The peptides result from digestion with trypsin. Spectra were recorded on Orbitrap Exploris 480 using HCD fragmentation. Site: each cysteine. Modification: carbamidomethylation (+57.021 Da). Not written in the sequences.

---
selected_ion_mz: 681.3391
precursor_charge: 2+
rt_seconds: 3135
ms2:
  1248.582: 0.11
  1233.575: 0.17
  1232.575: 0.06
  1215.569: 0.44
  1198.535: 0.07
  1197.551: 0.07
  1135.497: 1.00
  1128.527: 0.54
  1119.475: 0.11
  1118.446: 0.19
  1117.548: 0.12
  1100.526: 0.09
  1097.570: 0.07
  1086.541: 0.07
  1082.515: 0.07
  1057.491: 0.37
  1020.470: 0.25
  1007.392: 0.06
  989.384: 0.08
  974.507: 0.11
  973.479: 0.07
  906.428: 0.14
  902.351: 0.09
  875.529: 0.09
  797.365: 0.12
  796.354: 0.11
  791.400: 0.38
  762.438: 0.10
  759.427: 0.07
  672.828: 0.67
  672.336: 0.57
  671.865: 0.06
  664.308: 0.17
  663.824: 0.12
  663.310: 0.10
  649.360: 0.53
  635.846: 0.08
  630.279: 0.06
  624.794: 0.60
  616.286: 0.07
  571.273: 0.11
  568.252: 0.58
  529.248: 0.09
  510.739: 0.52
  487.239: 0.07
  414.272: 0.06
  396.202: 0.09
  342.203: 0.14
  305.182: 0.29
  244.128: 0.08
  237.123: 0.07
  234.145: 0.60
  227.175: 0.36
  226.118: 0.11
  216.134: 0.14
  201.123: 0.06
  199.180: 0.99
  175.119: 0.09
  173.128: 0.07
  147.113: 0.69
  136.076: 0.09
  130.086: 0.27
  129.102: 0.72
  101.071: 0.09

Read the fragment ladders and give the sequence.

The precursor is at m/z 681.3391, its charge is 2+, and its neutral mass is 1360.664 Da.

The y ladder begins at 19.018 (water plus a proton) and is read from the C-terminus:
y1 147.113: +128.095 = K
y2 234.145: +87.032 = S
y3 305.182: +71.037 = A
y(n) 791.400: +486.218 = a stretch that the mass alone does not identify
y(n) 906.428: +115.028 = D
y(n) 1020.470: +114.042 = N
y(n) 1135.497: +115.027 = D
y(n) 1248.582: +113.085 = L/I
Beyond the last y ion, up to the whole peptide (MH+): 113.09 = L/I

Reading from the N-terminal end, the b series starts at a proton (1.007):
b2 227.175: +226.168 = a gap consistent with L/I + L/I
b3 342.203: +115.028 = D
b5 571.273: +229.070 = perhaps D + N (order unknown)
b(n) 1057.491: +486.218 = a stretch that the mass alone does not identify
b(n) 1128.527: +71.036 = A
b(n) 1215.569: +87.042 = S
From the end of the b ladder to the whole peptide (MH+, less water): 128.09 = K

These singly charged ions give only part of the sequence: LLDND<gap 486.218>ASK. I and L are not distinguished.

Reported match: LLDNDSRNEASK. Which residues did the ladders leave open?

- SRNE: calculated 486.219, observed 486.218
Peptide mass: 1360.658 Da (calculated).

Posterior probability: 0.99
Labelled peaks: 129.102: y1-18 | 130.086: y1-17 | 147.113: y1 | 199.180: a2 | 216.134: y2-18 | 227.175: b2 | 234.145: y2 | 305.182: y3 | 342.203: b3 | 396.202: y7^2+ | 510.739: y9^2+ | 529.248: b9^2+ | 568.252: y10^2+ | 571.273: b5 | 616.286: y11-17^2+ | 624.794: y11^2+ | 672.336: prec-18^2+ | 672.828: prec-17^2+ | 791.400: y7 | 906.428: y8 | 1020.470: y9 | 1057.491: b9 | 1100.526: a10 | 1128.527: b10 | 1135.497: y10 | 1197.551: b11-18 | 1198.535: b11-17 | 1215.569: b11 | 1248.582: y11